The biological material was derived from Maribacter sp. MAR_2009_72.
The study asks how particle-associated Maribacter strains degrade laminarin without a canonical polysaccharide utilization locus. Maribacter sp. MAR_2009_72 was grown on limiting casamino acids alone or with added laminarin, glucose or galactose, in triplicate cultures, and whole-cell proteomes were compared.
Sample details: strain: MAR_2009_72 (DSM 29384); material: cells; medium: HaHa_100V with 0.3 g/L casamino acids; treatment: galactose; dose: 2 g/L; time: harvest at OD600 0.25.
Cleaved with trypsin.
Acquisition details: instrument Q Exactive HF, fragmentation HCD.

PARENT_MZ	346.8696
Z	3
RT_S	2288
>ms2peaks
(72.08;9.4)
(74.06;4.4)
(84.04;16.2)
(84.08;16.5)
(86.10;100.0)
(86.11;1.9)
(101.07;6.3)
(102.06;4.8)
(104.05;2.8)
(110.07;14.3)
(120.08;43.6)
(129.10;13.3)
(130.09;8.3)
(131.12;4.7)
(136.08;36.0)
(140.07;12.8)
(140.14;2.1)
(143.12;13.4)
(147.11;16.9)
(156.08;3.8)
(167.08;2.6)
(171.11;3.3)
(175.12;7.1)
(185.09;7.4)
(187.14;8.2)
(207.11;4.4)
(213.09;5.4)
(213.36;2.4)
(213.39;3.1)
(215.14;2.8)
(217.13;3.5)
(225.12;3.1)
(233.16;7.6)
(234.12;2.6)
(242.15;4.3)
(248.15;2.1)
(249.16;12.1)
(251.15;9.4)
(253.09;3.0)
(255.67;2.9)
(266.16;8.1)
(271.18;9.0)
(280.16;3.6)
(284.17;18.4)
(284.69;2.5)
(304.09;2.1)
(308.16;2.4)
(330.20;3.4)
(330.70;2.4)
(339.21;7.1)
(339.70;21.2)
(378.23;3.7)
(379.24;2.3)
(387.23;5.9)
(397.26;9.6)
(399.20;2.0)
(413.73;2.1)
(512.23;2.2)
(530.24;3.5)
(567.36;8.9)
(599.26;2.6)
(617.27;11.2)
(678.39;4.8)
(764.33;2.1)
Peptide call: ETLQGLLHK (99%)
Mods: none
Molecular formula: C46H79N13O14
Error: +0.0 ppm
Share of listed intensity explained: 50%
Bonds covered: 5 of 8
Neutral mass: 1037.587 Da
Order not shown by the fragments: E1-Q4
What each peak is:
  74.06 y1^2+
  84.04 imm(E-H2O)
  84.08 imm(K-NH3)
  86.10 imm(L/I)
  101.07 imm(Q)
  102.06 a1
  110.07 imm(H)
  129.10 y1-H2O
  130.09 y1-NH3
  147.11 y1
  213.09 b2-H2O
  255.67 y4^2+
  266.16 y2-H2O
  284.17 y2
  339.70 y6-NH3^2+
  379.24 y3-H2O
  397.26 y3
  512.23 b5-NH3
  567.36 y5
  678.39 y6-NH3